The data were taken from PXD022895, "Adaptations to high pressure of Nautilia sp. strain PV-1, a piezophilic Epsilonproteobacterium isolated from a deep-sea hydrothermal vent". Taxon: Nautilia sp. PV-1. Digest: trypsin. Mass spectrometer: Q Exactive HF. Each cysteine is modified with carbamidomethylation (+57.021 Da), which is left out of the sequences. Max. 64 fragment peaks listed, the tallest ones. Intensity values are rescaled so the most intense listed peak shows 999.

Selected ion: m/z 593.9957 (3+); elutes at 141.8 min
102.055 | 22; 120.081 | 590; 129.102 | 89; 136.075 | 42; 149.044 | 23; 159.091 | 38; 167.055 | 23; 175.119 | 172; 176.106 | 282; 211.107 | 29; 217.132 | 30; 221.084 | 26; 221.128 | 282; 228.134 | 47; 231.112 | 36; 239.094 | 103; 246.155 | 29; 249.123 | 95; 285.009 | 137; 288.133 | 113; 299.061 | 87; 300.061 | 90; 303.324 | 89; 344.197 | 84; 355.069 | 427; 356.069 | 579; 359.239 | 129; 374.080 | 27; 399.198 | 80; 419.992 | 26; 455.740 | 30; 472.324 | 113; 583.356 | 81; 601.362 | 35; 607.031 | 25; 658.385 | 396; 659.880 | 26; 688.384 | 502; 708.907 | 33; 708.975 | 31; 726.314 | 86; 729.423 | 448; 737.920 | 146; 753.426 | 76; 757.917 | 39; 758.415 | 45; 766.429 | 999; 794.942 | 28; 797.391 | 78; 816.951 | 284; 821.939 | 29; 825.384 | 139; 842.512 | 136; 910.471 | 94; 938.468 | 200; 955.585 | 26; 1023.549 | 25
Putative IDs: unassigned